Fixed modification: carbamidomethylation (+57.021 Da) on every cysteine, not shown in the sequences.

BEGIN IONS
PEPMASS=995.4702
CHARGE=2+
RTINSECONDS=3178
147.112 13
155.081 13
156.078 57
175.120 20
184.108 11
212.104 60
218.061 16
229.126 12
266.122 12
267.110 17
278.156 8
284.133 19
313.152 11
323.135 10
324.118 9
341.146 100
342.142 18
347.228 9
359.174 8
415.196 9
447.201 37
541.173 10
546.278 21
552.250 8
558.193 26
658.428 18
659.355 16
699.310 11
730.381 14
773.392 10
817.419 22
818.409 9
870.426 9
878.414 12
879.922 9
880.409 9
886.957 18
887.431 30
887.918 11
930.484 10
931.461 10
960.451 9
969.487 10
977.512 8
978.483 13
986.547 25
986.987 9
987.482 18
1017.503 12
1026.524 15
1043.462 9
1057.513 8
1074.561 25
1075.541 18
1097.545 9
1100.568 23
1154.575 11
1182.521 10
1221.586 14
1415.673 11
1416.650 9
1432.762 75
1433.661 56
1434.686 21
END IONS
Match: GCPNEPNFGSLSALVYQH
Match confidence: near certain, 99%
PTMs: only the fixed ones
Formula: C87H128N24O28S
Theoretical neutral mass: 1988.9051 Da
Precursor mass error: +10.4 ppm
Cleavages seen: 10 of 17
Peptide ends: one end was not made by the enzyme
Annotated peaks:
ion	m/z
y1	156.078
b2	218.061
y2-NH3	267.110
y2	284.133
int PNE-H2O	323.135
int PNE	341.146
int PNF	359.174
y3	447.201
b5-NH3	541.173
y4	546.278
b5	558.193
y5	659.355
int PNEPNF	699.310
y6	730.381
y7	817.419
y16-NH3++	878.414
y10	1074.561
y13-NH3	1415.673

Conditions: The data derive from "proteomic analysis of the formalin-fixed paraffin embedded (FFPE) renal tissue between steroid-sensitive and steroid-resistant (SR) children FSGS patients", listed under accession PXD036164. The biological source of the sample is Homo sapiens. Sample conditions: material: kidney biopsy, formalin-fixed paraffin-embedded; clinical group: focal segmental glomerulosclerosis (children). Peptides were produced with trypsin as the protease. Mass spectrometer Q Exactive HF, fragmentation HCD.